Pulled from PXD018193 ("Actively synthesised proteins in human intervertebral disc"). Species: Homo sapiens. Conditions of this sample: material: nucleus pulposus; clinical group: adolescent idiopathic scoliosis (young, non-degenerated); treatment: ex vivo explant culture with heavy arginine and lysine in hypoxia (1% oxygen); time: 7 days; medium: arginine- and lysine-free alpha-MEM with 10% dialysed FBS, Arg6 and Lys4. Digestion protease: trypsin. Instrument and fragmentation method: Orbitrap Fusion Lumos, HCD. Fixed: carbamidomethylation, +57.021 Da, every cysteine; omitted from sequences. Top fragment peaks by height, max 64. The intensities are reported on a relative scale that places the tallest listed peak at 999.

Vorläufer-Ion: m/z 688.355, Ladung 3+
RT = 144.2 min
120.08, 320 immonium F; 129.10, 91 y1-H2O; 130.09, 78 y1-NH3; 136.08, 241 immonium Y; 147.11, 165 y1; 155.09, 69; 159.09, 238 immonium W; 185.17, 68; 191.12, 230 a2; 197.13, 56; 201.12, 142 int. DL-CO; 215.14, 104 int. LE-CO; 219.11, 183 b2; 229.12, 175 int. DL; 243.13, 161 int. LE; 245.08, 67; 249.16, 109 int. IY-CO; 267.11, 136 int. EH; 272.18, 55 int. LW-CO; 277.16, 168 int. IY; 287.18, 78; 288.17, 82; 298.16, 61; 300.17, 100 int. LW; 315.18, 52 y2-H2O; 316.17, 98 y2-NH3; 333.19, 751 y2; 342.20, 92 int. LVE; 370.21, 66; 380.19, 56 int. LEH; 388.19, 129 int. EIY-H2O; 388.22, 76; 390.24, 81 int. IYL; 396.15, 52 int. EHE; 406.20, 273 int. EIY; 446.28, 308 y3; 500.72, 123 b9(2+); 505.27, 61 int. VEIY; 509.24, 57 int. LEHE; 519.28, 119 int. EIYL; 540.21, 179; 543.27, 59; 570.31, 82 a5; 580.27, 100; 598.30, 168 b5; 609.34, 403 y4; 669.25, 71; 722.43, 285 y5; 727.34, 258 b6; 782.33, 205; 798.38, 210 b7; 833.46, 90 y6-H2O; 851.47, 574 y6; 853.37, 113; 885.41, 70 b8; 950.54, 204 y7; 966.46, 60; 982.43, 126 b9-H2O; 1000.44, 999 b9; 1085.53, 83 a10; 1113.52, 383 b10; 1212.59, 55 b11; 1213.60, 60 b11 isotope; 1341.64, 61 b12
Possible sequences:
1. FALEHEASDLVEIYLWK (confident, 99%)
Modified residues: none; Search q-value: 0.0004; Protein match: Chordin-like protein 2 (CHRDL2, Q6WN34); Species: Homo sapiens; Precursor neutral mass: 2062.043 Da; Order not fixed by the main ion series: F1-A2, L3-H5